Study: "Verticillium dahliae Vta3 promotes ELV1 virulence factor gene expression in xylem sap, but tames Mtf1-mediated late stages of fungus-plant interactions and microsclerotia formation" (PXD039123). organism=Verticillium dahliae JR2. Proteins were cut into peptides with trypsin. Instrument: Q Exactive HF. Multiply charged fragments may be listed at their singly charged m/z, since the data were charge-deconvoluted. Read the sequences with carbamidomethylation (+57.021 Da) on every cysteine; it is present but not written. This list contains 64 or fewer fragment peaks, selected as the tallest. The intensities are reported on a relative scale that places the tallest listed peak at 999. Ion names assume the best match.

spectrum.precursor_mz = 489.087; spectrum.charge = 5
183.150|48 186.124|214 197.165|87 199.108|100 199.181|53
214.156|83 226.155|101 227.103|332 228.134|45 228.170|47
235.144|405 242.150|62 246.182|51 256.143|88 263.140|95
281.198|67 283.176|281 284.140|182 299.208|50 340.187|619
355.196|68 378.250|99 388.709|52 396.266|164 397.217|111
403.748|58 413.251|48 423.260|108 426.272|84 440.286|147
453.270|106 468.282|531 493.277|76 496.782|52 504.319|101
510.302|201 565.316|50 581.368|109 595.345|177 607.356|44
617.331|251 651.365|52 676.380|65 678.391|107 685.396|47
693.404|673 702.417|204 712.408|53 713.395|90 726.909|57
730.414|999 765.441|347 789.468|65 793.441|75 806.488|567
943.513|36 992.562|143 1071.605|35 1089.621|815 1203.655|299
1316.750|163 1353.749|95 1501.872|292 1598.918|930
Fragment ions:
186.124	int. GK
199.108	int. PE-CO
226.155	int. KP
227.103	int. PE
228.134	int. IN
228.170	y2-H2O
235.144	a2
246.182	y2
256.143	int. PW-CO
263.140	b2
283.176	int. PGK
284.140	int. PW
299.208	int. GKI
340.187	int. PEL
355.196	int. KPE
403.748	y7++
413.251	b7-H2O++
453.270	int. PELL
468.282	int. KPEL
510.302	int. PGKIN
607.356	int. PGKINP
617.331	b5
676.380	y6-NH3
693.404	y6
702.417	a6
712.408	b6-H2O
730.414	b6
789.468	y7-NH3
806.488	y7
992.562	y8
1071.605	y9-H2O
1089.621	y9
1203.655	y10
1316.750	y11
1501.872	y13
1598.918	y14
Peptide: YVKPELLPGKINPWIGRFSVK
Certainty: 0.99
Alternatives: none in contention
Monoisotopic mass: 2440.3995 Da
Explained intensity: 78%
Protein match: Heat shock protein Hsp88 (BJF96_g2480, A0A2J8CB36)
Species: Verticillium dahliae
Residues the ladder does not order: Y1-V2, K3-E5, G9-K10, G16-S19, V20-K21